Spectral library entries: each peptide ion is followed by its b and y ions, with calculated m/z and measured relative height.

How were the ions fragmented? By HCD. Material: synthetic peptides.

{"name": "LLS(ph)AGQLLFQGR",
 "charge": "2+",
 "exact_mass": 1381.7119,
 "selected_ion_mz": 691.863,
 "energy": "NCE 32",
 "m_z": [175.1190, 227.1754, 232.1404, 360.1990, 394.1738, 431.2507, 459.7614, 507.2674, 620.3515, 650.2909, 733.4355, 763.3750, 861.4941, 918.5156, 989.5527, 1156.5510],
 "I": [6, 22, 27, 32, 10, 5, 1, 86, 87, 2, 75, 1, 41, 100, 32, 21],
 "ann": ["y1", "b2", "y2", "y3", "b3", "y7++", "y8++", "y4", "y5", "b6", "y6", "b7", "y7", "y8", "y9", "y10"]}

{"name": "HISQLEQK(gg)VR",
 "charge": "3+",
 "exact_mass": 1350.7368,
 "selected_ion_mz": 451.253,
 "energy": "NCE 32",
 "m_z": [175.1190, 233.6241, 251.1503, 274.1874, 290.1661, 322.6956, 338.1823, 466.2408, 516.3253, 579.3250, 644.3839, 708.3675, 773.4265, 836.4261, 886.5105],
 "I": [23, 4, 48, 35, 7, 1, 12, 88, 47, 44, 100, 11, 45, 4, 6],
 "ann": ["y1", "b4++", "b2", "y2", "b5++", "y4++", "b3", "b4", "y3", "b5", "y4", "b6", "y5", "b7", "y6"]}

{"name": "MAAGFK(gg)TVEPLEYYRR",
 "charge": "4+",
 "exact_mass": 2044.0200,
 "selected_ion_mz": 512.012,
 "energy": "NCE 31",
 "m_z": [175.1190, 203.0849, 274.1220, 329.1770, 331.1435, 332.8469, 393.6983, 478.2119, 498.7667, 523.2791, 563.2880, 572.3019, 591.3090, 612.8222, 614.9881, 638.6671, 657.3467, 663.3461, 720.3497, 784.4150, 786.3893, 821.3975, 857.9492, 886.4600, 921.9785, 996.5261],
 "I": [6, 17, 4, 2, 2, 3, 2, 4, 72, 10, 48, 20, 13, 49, 19, 11, 2, 100, 1, 25, 1, 1, 5, 11, 1, 1],
 "ann": ["y1", "b2", "b3", "y4++", "b4", "y7+++", "y5++", "b5", "y7++", "y11+++", "y8++", "y12+++", "y13+++", "y9++", "y14+++", "y15+++", "y4", "y10++", "b6", "y11++", "y5", "b7", "y12++", "y13++", "y14++", "y7"]}

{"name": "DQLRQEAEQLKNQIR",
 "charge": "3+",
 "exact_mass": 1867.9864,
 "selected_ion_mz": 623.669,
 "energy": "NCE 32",
 "m_z": [175.1190, 244.0928, 288.2030, 329.7034, 385.6932, 386.2454, 416.2616, 421.2118, 450.2747, 485.7331, 513.2780, 514.7960, 530.3045, 549.7623, 550.3146, 606.3044, 658.3995, 670.3519, 678.8651, 727.3734, 756.9157, 770.3792, 771.4835, 791.4026, 813.4577, 841.4163, 847.9446, 899.5421, 970.4589, 1028.5847, 1098.5175, 1211.6014],
 "I": [30, 28, 8, 22, 14, 14, 16, 16, 12, 20, 14, 6, 100, 10, 14, 10, 100, 6, 4, 10, 6, 30, 50, 6, 14, 34, 4, 18, 52, 8, 28, 14],
 "ann": ["y1", "b2", "y2", "y5++", "b6++", "y6++", "y3", "b7++", "y7++", "b8++", "b4", "y8++", "y4", "b9++", "y9++", "b10++", "y5", "b11++", "y11++", "b12++", "y12++", "b6", "y6", "b13++", "y13++", "b7", "b14++", "y7", "b8", "y8", "b9", "b10"]}

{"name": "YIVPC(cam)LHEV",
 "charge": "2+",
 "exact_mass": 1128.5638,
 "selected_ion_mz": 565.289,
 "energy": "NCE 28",
 "m_z": [118.0863, 277.1547, 376.2231, 377.6812, 384.1878, 427.2155, 497.2718, 657.3025, 754.3552, 853.4236, 966.5077],
 "I": [1, 81, 9, 20, 11, 10, 3, 5, 100, 42, 3],
 "ann": ["y1", "b2", "b3", "y6++", "y3", "y7++", "y4", "y5", "y6", "y7", "y8"]}

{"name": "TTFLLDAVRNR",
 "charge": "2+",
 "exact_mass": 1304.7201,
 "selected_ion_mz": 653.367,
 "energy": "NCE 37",
 "m_z": [175.1190, 203.1026, 289.1619, 308.1879, 350.1711, 365.7014, 422.2434, 463.2551, 478.7854, 544.3314, 552.3196, 576.3392, 602.8435, 615.3685, 691.3661, 730.3954, 843.4796, 956.5636, 1017.5728, 1103.6320, 1131.6157],
 "I": [19, 31, 12, 100, 27, 7, 8, 10, 13, 4, 32, 2, 18, 29, 2, 20, 21, 10, 4, 10, 4],
 "ann": ["y1", "b2", "y2", "y5++", "b3", "y6++", "y7++", "b4", "y8++", "y4", "y9++", "b5", "y10++", "y5", "b6", "y6", "y7", "y8", "b9", "y9", "b10"]}

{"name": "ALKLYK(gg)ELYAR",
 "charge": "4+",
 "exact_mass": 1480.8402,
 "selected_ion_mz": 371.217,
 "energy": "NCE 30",
 "m_z": [175.1190, 185.1284, 205.1133, 246.1561, 261.6554, 313.2234, 326.1767, 409.2194, 416.2580, 426.3075, 433.2469, 447.2456, 480.7793, 522.3035, 528.7773, 589.3708, 649.3668, 651.3461, 831.5087, 893.4839, 960.5513],
 "I": [33, 9, 5, 67, 2, 4, 1, 100, 1, 12, 4, 3, 1, 30, 1, 9, 3, 20, 1, 2, 1],
 "ann": ["y1", "b2", "y3++", "y2", "y4++", "b3", "y5++", "y3", "b6++", "b4", "y9+++", "y6++", "b7++", "y4", "y7++", "b5", "y9++", "y5", "b6", "y6", "b7"]}

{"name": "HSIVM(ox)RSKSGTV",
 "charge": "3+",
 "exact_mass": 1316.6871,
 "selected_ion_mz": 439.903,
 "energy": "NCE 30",
 "m_z": [110.0706, 118.0863, 219.1339, 225.0982, 338.1823, 370.6972, 414.2133, 437.2507, 441.2291, 478.2607, 490.7633, 491.2824, 521.7767, 547.3054, 550.2875, 578.3144, 590.8214, 600.8113, 881.4509, 980.5193],
 "I": [100, 21, 10, 29, 9, 2, 1, 8, 2, 5, 5, 6, 2, 14, 10, 12, 41, 10, 1, 2],
 "ann": ["imm(H)", "y1", "y2", "b2", "b3", "b6++", "b7++", "b4", "y8++", "b8++", "y9++", "y5", "b9++", "y10++", "b10++", "y6", "y11++", "b11++", "y8", "y9"]}

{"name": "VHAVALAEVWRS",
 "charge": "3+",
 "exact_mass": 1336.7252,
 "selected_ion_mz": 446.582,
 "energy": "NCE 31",
 "m_z": [106.0499, 237.1346, 262.1510, 274.1530, 296.1843, 308.1717, 407.2401, 448.2303, 478.2773, 547.2987, 591.3613, 662.3984, 676.3413, 747.3784, 791.4410],
 "I": [12, 25, 18, 6, 2, 32, 23, 100, 84, 88, 59, 28, 63, 32, 18],
 "ann": ["y1", "b2", "y2", "y4++", "b6++", "b3", "b4", "y3", "b5", "y4", "b6", "b7", "y5", "y6", "b8"]}